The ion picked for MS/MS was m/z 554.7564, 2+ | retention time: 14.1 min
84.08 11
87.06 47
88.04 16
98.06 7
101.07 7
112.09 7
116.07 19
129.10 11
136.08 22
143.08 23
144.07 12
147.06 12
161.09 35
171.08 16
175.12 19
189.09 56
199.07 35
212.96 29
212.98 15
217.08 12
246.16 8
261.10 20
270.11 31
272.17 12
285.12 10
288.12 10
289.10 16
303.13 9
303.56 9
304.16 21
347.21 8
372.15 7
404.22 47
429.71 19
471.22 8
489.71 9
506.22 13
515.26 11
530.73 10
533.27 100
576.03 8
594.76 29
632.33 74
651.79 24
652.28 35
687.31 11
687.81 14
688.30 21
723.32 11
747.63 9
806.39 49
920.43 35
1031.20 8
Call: STNC[Propionamide]VEGTAR
Match probability: 99%
Alternatives: -
PTMs: propionamide on C4; Chemical formula: C42H73N15O18S; Mass error: +0.3 ppm; Explained intensity: 54%; Cleavages seen: 8 of 9; Cleavage: one end was not made by the enzyme; Order taken from the database: S1-T2
Fragment matches:
Imm-N 87.06
Imm-R-NH3 112.09
a2 161.09
b2-H2O 171.08
y1 175.12
b2 189.09
y2 246.16
internal-NC[Propionamide]-CO 261.10
internal-EGT-H2O 270.11
b3-H2O 285.12
internal-EGT 288.12
internal-NC[Propionamide] 289.10
b3 303.13
y3 347.21
y4 404.22
y5-H2O 515.26
y5 533.27
y6 632.33
y7 806.39
y8 920.43

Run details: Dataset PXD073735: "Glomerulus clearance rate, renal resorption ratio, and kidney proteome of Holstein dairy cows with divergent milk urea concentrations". The sample was taken from Bos taurus. Experimental condition: strain: German Holstein; material: kidney cortex and medulla; medium: total mixed ration, 15% crude protein. For digestion, trypsin was used. Spectra were acquired on Q Exactive HF.